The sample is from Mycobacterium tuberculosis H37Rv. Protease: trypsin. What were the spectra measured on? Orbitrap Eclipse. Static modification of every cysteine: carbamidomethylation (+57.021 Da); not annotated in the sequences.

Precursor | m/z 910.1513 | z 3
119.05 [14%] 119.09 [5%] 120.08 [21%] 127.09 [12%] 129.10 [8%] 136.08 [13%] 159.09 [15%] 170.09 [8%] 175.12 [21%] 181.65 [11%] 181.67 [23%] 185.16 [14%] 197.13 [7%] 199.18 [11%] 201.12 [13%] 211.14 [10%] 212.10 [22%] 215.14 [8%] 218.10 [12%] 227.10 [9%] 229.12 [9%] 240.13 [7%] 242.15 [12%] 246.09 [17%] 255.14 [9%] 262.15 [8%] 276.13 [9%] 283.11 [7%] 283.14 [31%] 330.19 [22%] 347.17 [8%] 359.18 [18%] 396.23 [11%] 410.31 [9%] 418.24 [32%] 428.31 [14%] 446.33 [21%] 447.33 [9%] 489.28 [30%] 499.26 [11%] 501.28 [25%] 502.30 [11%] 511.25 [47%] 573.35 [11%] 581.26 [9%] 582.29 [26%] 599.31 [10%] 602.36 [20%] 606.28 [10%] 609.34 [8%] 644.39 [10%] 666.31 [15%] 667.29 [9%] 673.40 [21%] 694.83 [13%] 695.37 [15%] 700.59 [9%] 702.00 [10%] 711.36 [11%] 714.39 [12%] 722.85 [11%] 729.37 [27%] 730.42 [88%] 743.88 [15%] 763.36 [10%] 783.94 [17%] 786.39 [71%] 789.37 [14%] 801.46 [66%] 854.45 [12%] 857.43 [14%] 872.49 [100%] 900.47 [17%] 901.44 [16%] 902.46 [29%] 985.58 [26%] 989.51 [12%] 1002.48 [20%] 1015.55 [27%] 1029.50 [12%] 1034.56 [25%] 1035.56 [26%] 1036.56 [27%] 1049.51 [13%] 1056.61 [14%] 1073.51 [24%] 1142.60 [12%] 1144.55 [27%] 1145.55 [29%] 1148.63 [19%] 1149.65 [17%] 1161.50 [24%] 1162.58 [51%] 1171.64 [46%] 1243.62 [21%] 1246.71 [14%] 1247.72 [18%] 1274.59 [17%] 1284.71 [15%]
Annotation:
- y1 +R, 175.12
- y2 +S, 262.15
- y4 +GV, 418.24
- y5 +A, 489.28
- y6 +L, 602.36
- y7 +A, 673.40
- y8 +G, 730.42
- y9 +A, 801.46
- y10 +A, 872.49
- y11 +I, 985.58
- y12 +A, 1056.61
- y13 +D, 1171.64
- y14 +I, 1284.71
- y18^2+, 783.94
- b4, 502.30
- b5 +A, 573.35
- b6 +A, 644.39
- b8 +EE, 902.46
- b9 +L, 1015.55
- b10 +M[Oxidation], 1162.58
- b10-17, 1145.55
- a2, 199.18
- internal PGG, 212.10
- internal GAI, 242.15
- internal PGGA, 283.14
- internal PGGAI, 396.23
- internal PGGAID, 511.25
- Imm-F, 120.08
First choice: LIFQAAEELM[Oxidation]PGGAIDAIAAGALAGVSR, probability 0.99
Mods: oxidation on M10; Elemental formula: C120H198N32O38S; Calculated mass: 2727.4266 Da; Backbone bonds with an ion: 19 of 27; From protein: Possible N-acyl-L-amino acid amidohydrolase AmiA1 (N-acyl-L-amino acid aminohydrolase) (amiA1, L7N663); Protein's organism: Mycobacterium tuberculosis; Neutral mass: 2727.432 Da; Residues whose order the peaks leave open: L1-Q4, P11-A14, G25-V26